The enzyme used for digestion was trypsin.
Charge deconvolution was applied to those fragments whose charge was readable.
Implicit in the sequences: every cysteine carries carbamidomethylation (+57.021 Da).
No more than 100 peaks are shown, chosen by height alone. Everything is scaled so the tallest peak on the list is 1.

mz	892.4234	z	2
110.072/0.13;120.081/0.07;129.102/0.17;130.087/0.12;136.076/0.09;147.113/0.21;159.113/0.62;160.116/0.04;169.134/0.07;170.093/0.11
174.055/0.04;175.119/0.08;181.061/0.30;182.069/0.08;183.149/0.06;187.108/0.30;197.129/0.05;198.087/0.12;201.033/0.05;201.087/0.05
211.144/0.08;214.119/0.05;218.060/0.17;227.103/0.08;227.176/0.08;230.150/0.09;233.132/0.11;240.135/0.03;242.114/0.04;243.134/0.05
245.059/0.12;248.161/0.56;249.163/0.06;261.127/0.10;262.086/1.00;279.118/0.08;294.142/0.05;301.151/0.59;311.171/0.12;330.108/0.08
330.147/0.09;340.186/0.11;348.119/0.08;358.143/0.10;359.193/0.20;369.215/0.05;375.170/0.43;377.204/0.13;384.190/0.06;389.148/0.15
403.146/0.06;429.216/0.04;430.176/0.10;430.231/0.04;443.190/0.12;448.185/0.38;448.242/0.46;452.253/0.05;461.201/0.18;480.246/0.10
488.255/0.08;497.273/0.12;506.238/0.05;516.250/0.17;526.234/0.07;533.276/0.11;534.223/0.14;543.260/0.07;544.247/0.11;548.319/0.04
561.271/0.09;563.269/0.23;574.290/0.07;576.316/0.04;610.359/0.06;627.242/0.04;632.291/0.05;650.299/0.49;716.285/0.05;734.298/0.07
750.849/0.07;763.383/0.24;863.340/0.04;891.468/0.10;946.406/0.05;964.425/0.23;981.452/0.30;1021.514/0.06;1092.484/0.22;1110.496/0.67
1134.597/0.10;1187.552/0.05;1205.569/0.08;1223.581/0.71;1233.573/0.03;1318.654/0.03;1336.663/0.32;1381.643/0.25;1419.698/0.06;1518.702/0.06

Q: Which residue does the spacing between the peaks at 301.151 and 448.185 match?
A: The gap is 147.034, which matches methionine (M) with oxidation, residue mass 147.035.

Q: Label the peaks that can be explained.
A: y1 at 147.113; y2 at 248.161; y3 at 377.204; y4 at 448.242; y5 at 563.269; y6 at 650.299; y7 at 763.383; y8 at 981.452; y9 at 1110.496; y10 at 1223.581; y11 at 1336.663; b2 at 187.108; b3 at 301.151; b4 at 448.185; b5 at 561.271; y1-H2O at 129.102; y1-NH3 at 130.087; y2-H2O at 230.150; y3-H2O at 359.193; y4-H2O at 430.231; y6-H2O at 632.291; y8-NH3 at 964.425; y9-H2O at 1092.484; y10-H2O at 1205.569; y11-H2O at 1318.654; y12-CH4SO at 1419.698; b4-CH4SO at 384.190; b4-H2O at 430.176; b5-CH4SO at 497.273; b5-H2O at 543.260; b5-NH3 at 544.247; b6-CH4SO at 610.359; a2 at 159.113; a5 at 533.276; AE internal at 201.087; VN internal at 214.119; LL internal at 227.176; M(ox)L-CO internal at 233.132; LE internal at 243.134; M(ox)L internal at 261.127; NM(ox) internal at 262.086; EW(diox)-H2O internal at 330.108; EW(diox) internal at 348.119; NM(ox)L internal at 375.170; SDAE internal at 403.146; LEW(diox)-H2O internal at 443.190; LEW(diox) internal at 461.201; NM(ox)LL internal at 488.255; W(diox)LSD internal at 534.223; LLEW(diox) internal at 574.290; a2 isotope at 160.116; y2 isotope at 249.163

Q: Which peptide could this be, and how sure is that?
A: SVNM(ox)LLEW(diox)LSDAETK [90%]

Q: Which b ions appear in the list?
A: b2, b3, b4 and b5.